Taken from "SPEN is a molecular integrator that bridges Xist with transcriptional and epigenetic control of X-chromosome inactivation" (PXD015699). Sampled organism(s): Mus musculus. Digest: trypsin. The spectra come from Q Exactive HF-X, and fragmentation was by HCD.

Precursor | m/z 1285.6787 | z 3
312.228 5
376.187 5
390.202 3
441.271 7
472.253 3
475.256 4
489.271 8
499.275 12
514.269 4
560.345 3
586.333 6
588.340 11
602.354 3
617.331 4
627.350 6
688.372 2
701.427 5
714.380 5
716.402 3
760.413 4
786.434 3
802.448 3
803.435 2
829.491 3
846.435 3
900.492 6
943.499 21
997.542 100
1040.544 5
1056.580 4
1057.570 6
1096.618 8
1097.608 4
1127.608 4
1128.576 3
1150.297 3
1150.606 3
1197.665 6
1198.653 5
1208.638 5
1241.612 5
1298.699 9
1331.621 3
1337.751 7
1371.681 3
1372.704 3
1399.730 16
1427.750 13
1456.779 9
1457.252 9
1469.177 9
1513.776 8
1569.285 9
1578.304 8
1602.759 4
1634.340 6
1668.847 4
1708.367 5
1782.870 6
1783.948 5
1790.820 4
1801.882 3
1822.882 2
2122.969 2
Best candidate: IVVEFLQNNPDAVYEDLINKIETTVPPSTINVNR
Confidence: 99%
Mods: none
Error: +1.1 ppm
Explained intensity: 63%
Cleavages seen: 16 of 33
Protein: DNA (cytosine-5)-methyltransferase 1 (Dnmt1, P13864)
Organism: Mus musculus
Observed mass: 3854.014 Da
Identified fragments:
312.228 b3
376.187 int VEF
390.202 int EFL
441.271 b4
475.256 int VVEF
489.271 int VEFL
499.275 y9^2
560.345 a5
588.340 b5
701.427 b6
714.380 y13^2
716.402 y6
803.435 y7
829.491 b7
900.492 y8
997.542 y9
1040.544 b9-NH3
1057.570 b9
1096.618 y10
1197.665 y11
1208.638 y21^2
1298.699 y12
1371.681 b24-NH3^2
1399.730 y25^2
1427.750 y13
1513.776 y27^2
1569.285 y28-NH3^2
1634.340 y29^2
1668.847 b30-NH3^2
1783.948 b32^2